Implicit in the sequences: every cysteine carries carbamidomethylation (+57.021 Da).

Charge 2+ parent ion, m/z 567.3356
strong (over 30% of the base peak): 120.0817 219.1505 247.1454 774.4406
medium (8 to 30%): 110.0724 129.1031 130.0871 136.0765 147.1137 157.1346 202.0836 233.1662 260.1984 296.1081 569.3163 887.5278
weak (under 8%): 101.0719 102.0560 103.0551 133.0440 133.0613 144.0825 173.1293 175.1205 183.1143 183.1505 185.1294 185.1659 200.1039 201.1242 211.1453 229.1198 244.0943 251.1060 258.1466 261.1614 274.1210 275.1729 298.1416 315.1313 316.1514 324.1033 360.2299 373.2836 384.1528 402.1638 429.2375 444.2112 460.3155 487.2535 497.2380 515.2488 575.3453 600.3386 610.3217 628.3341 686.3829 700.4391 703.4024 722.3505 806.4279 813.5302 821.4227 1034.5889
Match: VFIAQDSLIK
Estimated confidence: 0.99
Modifications: none
Formula: C53H88N12O15
Calculated monoisotopic mass: 1132.6492 Da
Mass error: +6.6 ppm
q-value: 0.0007
Observed mass: 1132.657 Da
What each peak is: 101.0719: imm(Q), 120.0817: imm(F), 129.1031: y1-H2O, 130.0871: y1-NH3, 147.1137: y1, 157.1346: int IA-CO, 173.1293: int SL-CO, 183.1143: int SL-H2O, 185.1294: int IA, 200.1039: int AQ, 201.1242: int SL, 219.1505: a2, 233.1662: int FI-CO, 244.0943: int QD, 247.1454: b2, 260.1984: y2, 261.1614: int FI, 298.1416: int DSL-H2O, 315.1313: int AQD, 316.1514: int DSL, 360.2299: b3, 373.2836: y3, 402.1638: int AQDS, 429.2375: int DSLI, 444.2112: int QDSL, 460.3155: y4, 575.3453: y5, 686.3829: y6-NH3, 703.4024: y6, 774.4406: y7, 887.5278: y8, 1034.5889: y9

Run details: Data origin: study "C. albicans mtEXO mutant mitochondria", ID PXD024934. Source organism: Candida albicans. Sample details: material: isolated mitochondria; extract: FASP trypsin digest. Proteins were proteolysed with trypsin. Which instrument and fragmentation? LTQ Orbitrap Elite and HCD.